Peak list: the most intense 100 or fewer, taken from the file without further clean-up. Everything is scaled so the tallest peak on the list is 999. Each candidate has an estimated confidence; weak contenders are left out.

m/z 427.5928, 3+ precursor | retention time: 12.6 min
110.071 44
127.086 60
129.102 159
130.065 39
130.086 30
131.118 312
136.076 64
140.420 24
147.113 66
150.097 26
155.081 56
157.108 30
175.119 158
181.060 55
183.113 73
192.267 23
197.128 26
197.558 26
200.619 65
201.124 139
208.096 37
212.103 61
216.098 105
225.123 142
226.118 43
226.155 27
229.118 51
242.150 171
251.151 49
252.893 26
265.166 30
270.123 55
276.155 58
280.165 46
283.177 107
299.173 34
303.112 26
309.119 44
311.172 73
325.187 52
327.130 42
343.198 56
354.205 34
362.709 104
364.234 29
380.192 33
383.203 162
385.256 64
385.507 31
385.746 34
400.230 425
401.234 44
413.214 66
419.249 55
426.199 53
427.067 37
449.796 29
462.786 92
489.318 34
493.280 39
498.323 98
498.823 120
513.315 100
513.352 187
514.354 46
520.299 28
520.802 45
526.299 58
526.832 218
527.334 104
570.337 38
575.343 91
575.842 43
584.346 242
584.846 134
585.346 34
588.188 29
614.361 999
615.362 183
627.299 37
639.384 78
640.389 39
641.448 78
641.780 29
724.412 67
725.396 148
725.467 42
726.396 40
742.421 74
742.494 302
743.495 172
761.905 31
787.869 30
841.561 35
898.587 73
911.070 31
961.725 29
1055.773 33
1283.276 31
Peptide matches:
1. LDGPGVTKPLRK	high
Elemental formula: C57H101N17O16
Calculated mass: 1279.7612 Da
Bond coverage: 9 of 11
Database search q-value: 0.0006
Order taken from the database: P9-R11
Labelled peaks: 129.102 [y1-18], 130.086 [y1-17], 147.113 [y1], 201.124 [a2], 212.103 [int(GPG)], 229.118 [b2], 311.172 [int(GPGV)], 327.130 [int(DGPG)], 449.796 [y8^2+], 489.318 [y9-18^2+], 498.323 [y9^2+], 498.823 [y9^2+ M+1], 513.352 [y4], 514.354 [y4 M+1], 526.832 [y10^2+], 527.334 [y10^2+ M+1], 575.343 [y11-18^2+], 575.842 [y11-18^2+ M+1], 584.346 [y11^2+], 584.846 [y11^2+ M+1], 585.346 [y11^2+ M+2], 641.448 [y5], 725.467 [y6-17], 742.494 [y6], 743.495 [y6 M+1], 841.561 [y7], 898.587 [y8]

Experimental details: The protein sample was treated with trypsin for digestion. The experiment used Q Exactive as its mass spectrometer.